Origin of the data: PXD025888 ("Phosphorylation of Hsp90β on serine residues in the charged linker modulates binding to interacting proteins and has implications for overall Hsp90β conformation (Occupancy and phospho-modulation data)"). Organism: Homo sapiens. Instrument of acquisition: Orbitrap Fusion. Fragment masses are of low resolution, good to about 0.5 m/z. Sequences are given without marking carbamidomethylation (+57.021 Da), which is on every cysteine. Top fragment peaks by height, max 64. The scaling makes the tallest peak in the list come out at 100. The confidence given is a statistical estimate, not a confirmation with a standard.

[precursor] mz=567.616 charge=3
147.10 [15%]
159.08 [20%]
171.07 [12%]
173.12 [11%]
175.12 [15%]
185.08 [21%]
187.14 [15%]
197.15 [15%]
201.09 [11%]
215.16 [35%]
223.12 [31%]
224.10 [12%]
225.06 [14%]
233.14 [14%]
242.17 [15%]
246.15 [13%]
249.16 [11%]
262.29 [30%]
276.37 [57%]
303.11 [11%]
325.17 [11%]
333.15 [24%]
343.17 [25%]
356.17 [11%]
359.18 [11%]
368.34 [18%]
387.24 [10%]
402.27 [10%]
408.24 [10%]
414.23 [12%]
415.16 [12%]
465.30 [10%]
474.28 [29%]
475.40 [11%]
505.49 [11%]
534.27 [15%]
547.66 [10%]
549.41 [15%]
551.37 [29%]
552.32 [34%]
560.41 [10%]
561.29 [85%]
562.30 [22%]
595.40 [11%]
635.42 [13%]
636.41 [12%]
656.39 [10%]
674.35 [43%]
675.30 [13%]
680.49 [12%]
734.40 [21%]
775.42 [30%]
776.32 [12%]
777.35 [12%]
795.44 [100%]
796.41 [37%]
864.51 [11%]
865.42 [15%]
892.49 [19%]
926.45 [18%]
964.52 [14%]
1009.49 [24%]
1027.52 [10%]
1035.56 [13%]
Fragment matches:
185.08  y1
242.17  y2
343.17  y3
474.28  y4
561.29  y5
674.35  y6
775.42  y7
408.24  b4
465.30  b5
233.14  b5(2+)
552.32  b6
795.44  b9
926.45  b10
1027.52  b11
325.17  y3-H2O
656.39  y6-H2O
534.27  b6-H2O
777.35  b9-H2O
1009.49  b11-H2O
595.40  a7
475.40  y4 iso1
562.30  y5 iso1
675.30  y6 iso1
776.32  y7 iso1
796.41  b9 iso1
Assignment: R[Label:13C(6)15N(4)]AGLGSAGDMTLSMTGR[Label:13C(6)15N(4)]
Confidence in the match: secure
Calculated monoisotopic mass: 1699.8249 Da
Backbone bonds with an ion: 11 of 16
Source protein: Coiled-coil domain-containing protein 9 (CCDC9, Q9Y3X0)
Measured neutral mass: 1699.826 Da